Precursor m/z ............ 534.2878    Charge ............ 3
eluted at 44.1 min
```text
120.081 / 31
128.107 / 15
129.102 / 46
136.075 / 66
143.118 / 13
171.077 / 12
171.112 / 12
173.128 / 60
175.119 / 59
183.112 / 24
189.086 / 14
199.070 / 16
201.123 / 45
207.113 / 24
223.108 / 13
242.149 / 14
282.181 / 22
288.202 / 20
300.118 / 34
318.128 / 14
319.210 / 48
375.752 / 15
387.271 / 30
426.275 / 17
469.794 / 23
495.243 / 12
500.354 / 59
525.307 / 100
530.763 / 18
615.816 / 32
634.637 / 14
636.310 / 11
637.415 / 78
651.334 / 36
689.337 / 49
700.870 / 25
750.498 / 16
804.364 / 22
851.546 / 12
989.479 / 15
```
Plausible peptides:
1) VTVAGLAGKDPVQCSR	0.99
Elemental formula: C67H117N21O22S | Calculated monoisotopic mass: 1599.8403 Da | Matched intensity: 37% | Cleavages seen: 8 of 15 | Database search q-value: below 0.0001 | Protein match: Parkinson disease protein 7 (PARK7, Q99497) | Protein's organism: Homo sapiens
What each peak is:
175.119 → y1
689.337 → y6
804.364 → y7
989.479 → y9
495.243 → y9(2+)
530.763 → y10(2+)
615.816 → y12(2+)
651.334 → y13(2+)
700.870 → y14(2+)
201.123 → b2
183.112 → b2-H2O
282.181 → b3-H2O
173.128 → a2
242.149 → int. AGL

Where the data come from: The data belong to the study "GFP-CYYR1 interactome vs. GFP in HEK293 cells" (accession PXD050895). Sample species: Homo sapiens. Experimental condition: strain: HEK293; material: cell lysate; extract: GFP-Trap affinity pull-down. The proteins were cleaved with trypsin. Instrument: Q Exactive HF-X; fragmentation: HCD.